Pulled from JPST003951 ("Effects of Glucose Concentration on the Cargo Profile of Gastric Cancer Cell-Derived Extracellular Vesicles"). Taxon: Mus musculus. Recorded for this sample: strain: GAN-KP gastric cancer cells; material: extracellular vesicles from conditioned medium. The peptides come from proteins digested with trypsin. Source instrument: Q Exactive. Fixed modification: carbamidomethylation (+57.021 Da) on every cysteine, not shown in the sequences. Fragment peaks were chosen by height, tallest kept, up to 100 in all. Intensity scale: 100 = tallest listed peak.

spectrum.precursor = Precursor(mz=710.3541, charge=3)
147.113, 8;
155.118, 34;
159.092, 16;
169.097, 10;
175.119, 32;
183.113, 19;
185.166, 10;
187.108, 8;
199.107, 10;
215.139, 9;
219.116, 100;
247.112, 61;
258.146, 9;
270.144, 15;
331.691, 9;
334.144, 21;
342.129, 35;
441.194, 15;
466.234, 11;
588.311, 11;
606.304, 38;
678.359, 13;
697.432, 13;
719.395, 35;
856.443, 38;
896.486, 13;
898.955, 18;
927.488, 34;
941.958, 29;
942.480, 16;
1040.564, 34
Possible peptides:
#1 M(ox)VSPEDVSEVLAHIGTCLR, probability 0.99
PTMs: oxidation on M1
Theoretical neutral mass: 2128.0293 Da
Mass error: +5.3 ppm
Share of listed intensity explained: 72%
Cleavages seen: 9 of 18
Protein match: F-actin-uncapping protein LRRC16A (Carmil1, Q6EDY6)
Residues: 97-115
Order taken from the database: M1-V2, P4-V7, S8-V10, G15-L18
Identified fragments: 219.12 -> a2; 247.11 -> b2; 606.30 -> y5; 856.44 -> y7; 719.40 -> y6; 342.13 -> internal PED; 1040.56 -> y9; 927.49 -> y8; 175.12 -> y1; 941.96 -> y17++; 334.14 -> b3; 183.11 -> b2-CH4SO; 270.14 -> b3-CH4SO; 678.36 -> y12++; 169.10 -> internal VS-H2O; 187.11 -> internal VS